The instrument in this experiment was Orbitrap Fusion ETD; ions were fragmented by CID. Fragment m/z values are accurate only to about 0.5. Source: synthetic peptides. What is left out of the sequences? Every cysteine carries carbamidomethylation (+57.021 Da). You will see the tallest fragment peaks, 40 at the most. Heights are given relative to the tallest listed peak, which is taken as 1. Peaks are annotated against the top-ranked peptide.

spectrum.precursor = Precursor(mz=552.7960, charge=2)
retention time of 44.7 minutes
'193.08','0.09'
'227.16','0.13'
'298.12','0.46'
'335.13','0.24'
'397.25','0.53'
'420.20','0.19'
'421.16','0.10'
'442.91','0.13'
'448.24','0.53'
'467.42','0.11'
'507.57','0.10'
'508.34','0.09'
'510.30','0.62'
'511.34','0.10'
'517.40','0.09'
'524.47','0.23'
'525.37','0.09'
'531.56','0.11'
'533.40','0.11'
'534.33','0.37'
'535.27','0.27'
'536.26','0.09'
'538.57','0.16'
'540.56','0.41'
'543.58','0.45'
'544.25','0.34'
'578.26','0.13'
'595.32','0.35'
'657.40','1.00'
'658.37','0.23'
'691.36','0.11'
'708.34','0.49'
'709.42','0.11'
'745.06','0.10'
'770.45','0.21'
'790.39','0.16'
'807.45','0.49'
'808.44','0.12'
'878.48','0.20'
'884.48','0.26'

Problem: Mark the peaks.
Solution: 227.16 y2, 298.12 y3, 397.25 y4, 510.30 y5, 657.40 y6, 770.45 y7, 884.48 y8, 442.91 y8^2, 524.47 y9^2, 335.13 b3, 448.24 b4, 595.32 b5, 708.34 b6, 807.45 b7, 878.48 b8, 578.26 b5-NH3, 691.36 b6-NH3, 790.39 b7-NH3, 193.08 a2, 420.20 a4, 543.58 prec-H2O^2, 511.34 y5 M+1, 658.37 y6 M+1, 709.42 b6 M+1, 808.44 b7 M+1

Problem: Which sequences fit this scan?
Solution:
1. GYNLFLVAAH (prob. 0.99)

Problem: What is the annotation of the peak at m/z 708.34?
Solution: m/z 708.34 is labelled b6, which refers to the first 6 residues (GYNLFL), charge 1+.

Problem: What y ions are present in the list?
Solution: y2, y3, y4, y5, y6, y7, y8 and y9.

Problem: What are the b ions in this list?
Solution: b3, b4, b5, b6, b7 and b8.